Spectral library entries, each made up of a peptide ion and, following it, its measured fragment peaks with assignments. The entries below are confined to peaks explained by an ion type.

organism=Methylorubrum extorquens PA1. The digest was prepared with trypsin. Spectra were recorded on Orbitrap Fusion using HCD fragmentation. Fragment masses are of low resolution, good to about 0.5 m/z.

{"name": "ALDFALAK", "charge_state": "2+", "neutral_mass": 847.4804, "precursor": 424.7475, "data": [[120.21, 26, "immonium F"], [129.12, 16, "y1-18"], [147.18, 12, "y1"], [157.07, 100, "a2"], [185.22, 29, "b2"], [200.25, 7, "y2-18"], [218.08, 14, "y2"], [331.22, 13, "y3"], [402.41, 17, "y4"], [518.33, 7, "b5"], [549.42, 19, "y5"], [664.42, 40, "y6"], [665.39, 12, "y6 iso1"], [674.44, 9, "a7"]]}
Confidence: 0.95
Other possibilities: AIDFALAK, probability 0.05

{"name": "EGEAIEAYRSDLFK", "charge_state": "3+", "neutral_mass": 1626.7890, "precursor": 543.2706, "data": [[120.28, 10, "immonium F"], [129.09, 17, "y1-18"], [130.16, 20, "y1-17"], [147.18, 18, "y1"], [159.02, 7, "a2"], [169.04, 8, "b2-18"], [187.12, 18, "b2"], [294.08, 8, "y2"], [298.11, 19, "b3-18"], [369.02, 19, "b4-18"], [407.23, 10, "y3"], [500.22, 24, "b5 or y8(2+)"], [555.77, 16, "y9-18(2+)"], [564.85, 100, "y9(2+)"], [621.52, 39, "y10(2+)"], [657.07, 49, "y11(2+)"], [750.14, 9, "y13(2+)"], [999.60, 7, "y8"], [1128.53, 6, "y9"]]}
Confidence: 0.99